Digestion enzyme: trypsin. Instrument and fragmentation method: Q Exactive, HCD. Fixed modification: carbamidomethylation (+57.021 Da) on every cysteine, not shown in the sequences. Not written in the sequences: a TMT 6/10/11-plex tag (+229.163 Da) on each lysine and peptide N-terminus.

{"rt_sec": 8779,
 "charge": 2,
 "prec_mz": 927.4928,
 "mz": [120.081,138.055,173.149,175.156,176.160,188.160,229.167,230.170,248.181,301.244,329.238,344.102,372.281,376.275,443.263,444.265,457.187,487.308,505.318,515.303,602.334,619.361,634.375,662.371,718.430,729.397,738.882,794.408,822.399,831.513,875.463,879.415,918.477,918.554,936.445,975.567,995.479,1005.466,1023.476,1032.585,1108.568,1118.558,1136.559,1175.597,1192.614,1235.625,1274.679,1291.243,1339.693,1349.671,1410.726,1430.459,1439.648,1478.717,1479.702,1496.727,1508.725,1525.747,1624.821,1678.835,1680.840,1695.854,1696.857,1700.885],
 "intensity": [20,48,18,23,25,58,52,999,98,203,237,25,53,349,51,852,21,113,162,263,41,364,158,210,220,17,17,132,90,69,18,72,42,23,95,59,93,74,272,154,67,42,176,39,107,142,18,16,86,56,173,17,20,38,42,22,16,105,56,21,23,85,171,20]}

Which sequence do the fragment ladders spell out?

Neutral mass 1852.971 Da (precursor m/z 927.4928, 2+).

y ions, from the C-terminus, starting at water plus a proton (19.018):
y1 376.275: +357.257 = K(+229.16)
y2 505.318: +129.043 = E
y3 619.361: +114.043 = N
y4 718.430: +99.069 = V
y5 831.513: +113.083 = L/I
y6 918.554: +87.041 = S
y7 975.567: +57.013 = G
y8 1032.585: +57.018 = G
y9 1192.614: +160.029 = C(+57.02)
y10 1339.693: +147.079 = F
y11 1410.726: +71.033 = A
y12 1525.747: +115.021 = D
Gap from the last y ion to MH+: 328.23 = V with the terminal +229.16

b ladder, starting at 1.007 for a proton, read from the N-terminus:
b1 329.238: +328.231 = V with the terminal +229.16
b2 444.265: +115.027 = D
b3 515.303: +71.038 = A
b4 662.371: +147.068 = F
b5 822.399: +160.028 = C(+57.02)
b6 879.415: +57.016 = G
b7 936.445: +57.030 = G
b8 1023.476: +87.031 = S
b9 1136.559: +113.083 = L/I
b10 1235.625: +99.066 = V
b11 1349.671: +114.046 = N
b12 1478.717: +129.046 = E
How far from the last b ion to MH+ minus water? 357.25 = K(+229.16)

The matching sequence is VDAFCGGSIVNEK, which has a calculated mass of 1852.976 Da. The mass differences alone cannot distinguish L from I.

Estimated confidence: 99%
Annotation: 376.275: y1, 505.318: y2, 619.361: y3, 718.430: y4, 831.513: y5, 918.554: y6, 975.567: y7, 1032.585: y8, 1192.614: y9, 1339.693: y10, 1410.726: y11, 1525.747: y12, 329.238: b1, 444.265: b2, 515.303: b3, 662.371: b4, 822.399: b5, 879.415: b6, 936.445: b7, 1023.476: b8, 1136.559: b9, 1235.625: b10, 1349.671: b11, 1478.717: b12, 602.334: y3-NH3, 1175.597: y9-NH3, 1508.725: y12-NH3, 1005.466: b8-H2O, 1118.558: b9-H2O, 301.244: a1, 487.308: a3, 634.375: a4, 794.408: a5, 995.479: a8, 1108.568: a9, 120.081: immonium F, 230.170: whole tag